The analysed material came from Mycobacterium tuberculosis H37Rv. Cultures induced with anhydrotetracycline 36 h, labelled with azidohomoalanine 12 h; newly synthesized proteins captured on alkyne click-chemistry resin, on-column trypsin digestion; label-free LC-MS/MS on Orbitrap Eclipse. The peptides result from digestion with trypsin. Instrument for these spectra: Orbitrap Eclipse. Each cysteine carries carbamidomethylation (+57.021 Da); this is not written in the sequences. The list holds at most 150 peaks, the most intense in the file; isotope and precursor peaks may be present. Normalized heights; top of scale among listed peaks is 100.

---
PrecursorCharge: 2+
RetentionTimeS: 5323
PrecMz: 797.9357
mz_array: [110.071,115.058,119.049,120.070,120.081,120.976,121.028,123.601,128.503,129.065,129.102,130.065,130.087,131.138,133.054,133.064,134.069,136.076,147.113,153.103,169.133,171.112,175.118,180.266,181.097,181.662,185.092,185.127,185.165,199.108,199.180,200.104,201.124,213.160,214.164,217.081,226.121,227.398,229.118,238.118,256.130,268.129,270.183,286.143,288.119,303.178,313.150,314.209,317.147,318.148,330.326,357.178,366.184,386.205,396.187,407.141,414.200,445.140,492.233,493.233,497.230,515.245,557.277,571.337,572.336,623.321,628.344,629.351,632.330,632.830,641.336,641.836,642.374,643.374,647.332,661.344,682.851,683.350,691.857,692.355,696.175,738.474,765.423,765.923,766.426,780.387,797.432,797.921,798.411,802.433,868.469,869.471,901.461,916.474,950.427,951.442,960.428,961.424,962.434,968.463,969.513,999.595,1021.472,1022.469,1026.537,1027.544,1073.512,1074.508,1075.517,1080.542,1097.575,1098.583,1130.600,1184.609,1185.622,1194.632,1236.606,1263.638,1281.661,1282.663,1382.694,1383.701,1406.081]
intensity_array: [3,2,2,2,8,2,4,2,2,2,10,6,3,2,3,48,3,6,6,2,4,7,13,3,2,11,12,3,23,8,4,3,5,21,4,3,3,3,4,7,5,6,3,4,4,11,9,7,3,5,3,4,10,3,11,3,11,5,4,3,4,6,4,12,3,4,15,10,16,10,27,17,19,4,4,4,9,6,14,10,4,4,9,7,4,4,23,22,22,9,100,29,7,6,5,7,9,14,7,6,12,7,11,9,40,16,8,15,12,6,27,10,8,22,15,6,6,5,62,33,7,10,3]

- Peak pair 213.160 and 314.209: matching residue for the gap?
  Observed 101.049, residue mass 101.048, matched to threonine (T).

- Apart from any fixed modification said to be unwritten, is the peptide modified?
  No, none.

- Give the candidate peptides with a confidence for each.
  IVTPSAGTPEAPWLR
Confidence: very high

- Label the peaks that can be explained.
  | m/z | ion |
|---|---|
| 175.118 | y1 |
| 571.337 | y4 |
| 642.374 | y5 |
| 868.469 | y7 |
| 969.513 | y8 |
| 1026.537 | y9 |
| 1097.575 | y10 |
| 1184.609 | y11 |
| 1281.661 | y12 |
| 641.336 | y12++ |
| 691.857 | y13++ |
| 213.160 | b2 |
| 314.209 | b3 |
| 1080.542 | y10-NH3 |
| 632.330 | y12-H2O++ |
| 682.851 | y13-H2O++ |
| 185.165 | a2 |
| 129.065 | AG internal |
| 171.112 | TP-CO internal |
| 181.097 | TP-H2O internal |
| 185.092 | PS internal |
| 199.108 | TP internal |
| 201.124 | VT internal |
| 238.118 | PSA-H2O internal |
| 256.130 | PSA internal |
| 313.150 | PSAG internal |
| 317.147 | SAGT internal |
| 357.178 | TPSA internal |
| 414.200 | PSAGT internal |
| 214.164 | b2 M+1 |
| 572.336 | y4 M+1 |
| 632.830 | y12-H2O++ M+1 |
| 641.836 | y12++ M+1 |
| 643.374 | y5 M+1 |
| 683.350 | y13-H2O++ M+1 |
| 692.355 | y13++ M+1 |
| 869.471 | y7 M+1 |
| 1027.544 | y9 M+1 |
| 1098.583 | y10 M+1 |
| 1185.622 | y11 M+1 |
| 1282.663 | y12 M+1 |

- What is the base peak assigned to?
  That's y7 at m/z 868.469, in other words the last 7 residues (PEAPWLR), charge 1+.

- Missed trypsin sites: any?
  No site was missed.

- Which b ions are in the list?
  b2 and b3.

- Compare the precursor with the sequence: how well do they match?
  Using the theoretical m/z of 797.9330, one obtains an error of +3.4 ppm.